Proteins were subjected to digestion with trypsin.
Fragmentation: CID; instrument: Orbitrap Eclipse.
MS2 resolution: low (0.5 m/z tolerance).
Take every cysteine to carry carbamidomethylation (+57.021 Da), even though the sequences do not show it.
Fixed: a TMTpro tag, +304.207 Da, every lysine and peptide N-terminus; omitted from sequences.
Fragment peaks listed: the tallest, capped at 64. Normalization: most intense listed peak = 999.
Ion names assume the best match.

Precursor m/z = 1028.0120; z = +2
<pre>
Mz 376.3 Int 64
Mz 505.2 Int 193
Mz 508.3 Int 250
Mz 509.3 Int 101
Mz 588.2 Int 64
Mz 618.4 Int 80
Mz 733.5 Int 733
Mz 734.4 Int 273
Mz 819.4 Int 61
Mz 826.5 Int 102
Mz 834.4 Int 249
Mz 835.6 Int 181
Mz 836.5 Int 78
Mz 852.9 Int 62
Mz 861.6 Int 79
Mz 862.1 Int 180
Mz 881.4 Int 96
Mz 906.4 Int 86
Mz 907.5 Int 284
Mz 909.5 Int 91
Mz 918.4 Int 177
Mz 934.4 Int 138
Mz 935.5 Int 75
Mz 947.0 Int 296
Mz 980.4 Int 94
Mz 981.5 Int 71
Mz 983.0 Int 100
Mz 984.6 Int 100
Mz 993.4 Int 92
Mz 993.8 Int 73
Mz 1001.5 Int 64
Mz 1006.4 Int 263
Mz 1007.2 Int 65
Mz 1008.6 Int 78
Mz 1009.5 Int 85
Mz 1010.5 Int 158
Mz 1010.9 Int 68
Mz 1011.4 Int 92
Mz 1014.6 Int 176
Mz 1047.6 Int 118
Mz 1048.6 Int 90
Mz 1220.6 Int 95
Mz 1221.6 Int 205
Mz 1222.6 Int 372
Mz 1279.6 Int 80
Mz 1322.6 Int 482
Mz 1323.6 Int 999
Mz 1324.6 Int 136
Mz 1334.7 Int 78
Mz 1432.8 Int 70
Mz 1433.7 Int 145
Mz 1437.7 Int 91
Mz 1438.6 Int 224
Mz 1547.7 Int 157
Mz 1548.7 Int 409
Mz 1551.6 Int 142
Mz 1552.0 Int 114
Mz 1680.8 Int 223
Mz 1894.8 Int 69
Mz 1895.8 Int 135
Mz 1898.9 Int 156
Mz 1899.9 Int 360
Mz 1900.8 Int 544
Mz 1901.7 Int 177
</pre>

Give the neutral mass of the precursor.
2054.009 Da; that is (m/z − 1.00728) times 2.

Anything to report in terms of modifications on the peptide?
No reportable modification.

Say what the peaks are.
376.3: b1
505.2: b2
508.3: y3
509.3: y3 M+1
618.4: b3
733.5: b4
734.4: b4 M+1
834.4: b5
1220.6: b8
1221.6: y9
1322.6: y10
1432.8: b10
1437.7: y11
1547.7: b11

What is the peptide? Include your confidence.
AEIDTPCELVDFWR
ID confidence: firm, 99%

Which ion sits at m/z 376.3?
That peak, m/z 376.3, is b1: the first residue (A), charge 1+.

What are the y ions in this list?
y3, y9, y10 and y11.

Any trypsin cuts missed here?
No missed sites.